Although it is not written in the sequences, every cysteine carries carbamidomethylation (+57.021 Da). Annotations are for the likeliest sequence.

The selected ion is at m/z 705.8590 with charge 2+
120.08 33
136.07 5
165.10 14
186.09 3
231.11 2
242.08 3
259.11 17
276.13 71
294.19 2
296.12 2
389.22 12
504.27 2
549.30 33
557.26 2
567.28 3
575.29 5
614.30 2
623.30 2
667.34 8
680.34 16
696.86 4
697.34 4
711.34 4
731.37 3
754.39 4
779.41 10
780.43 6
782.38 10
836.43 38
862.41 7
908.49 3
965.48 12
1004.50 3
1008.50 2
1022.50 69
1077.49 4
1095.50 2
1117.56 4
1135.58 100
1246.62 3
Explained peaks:
* 549.30 = y5
* 680.34 = y6
* 779.41 = y7
* 836.43 = y8
* 965.48 = y9
* 1022.50 = y10
* 1135.58 = y11
* 276.13 = b2
* 389.22 = b3
* 575.29 = b5
* 731.37 = b7
* 862.41 = b8
* 1004.50 = y10-H2O
* 1117.56 = y11-H2O
* 1246.62 = y12-NH3
* 259.11 = b2-NH3
* 614.30 = b6-H2O
* 696.86 = precursor-H2O^2
* 697.34 = precursor-NH3^2
* 231.11 = int. VM
* 120.08 = imm F
Assignment: FQLGEGVMPASFK (prob. 0.99)
Matched intensity: 84%; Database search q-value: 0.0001; Precursor neutral mass: 1409.703 Da; Order not fixed by the main ion series: F1-Q2, P9-K13

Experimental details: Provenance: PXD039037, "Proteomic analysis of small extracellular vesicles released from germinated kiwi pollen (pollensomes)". The biological source of the sample is Actinidia chinensis. Sample details: material: extracellular vesicles from pollen; treatment: germinated pollen; medium: germination medium (10% sucrose, boric acid, calcium nitrate). Proteins were subjected to digestion with trypsin. Recorded on TripleTOF 6600.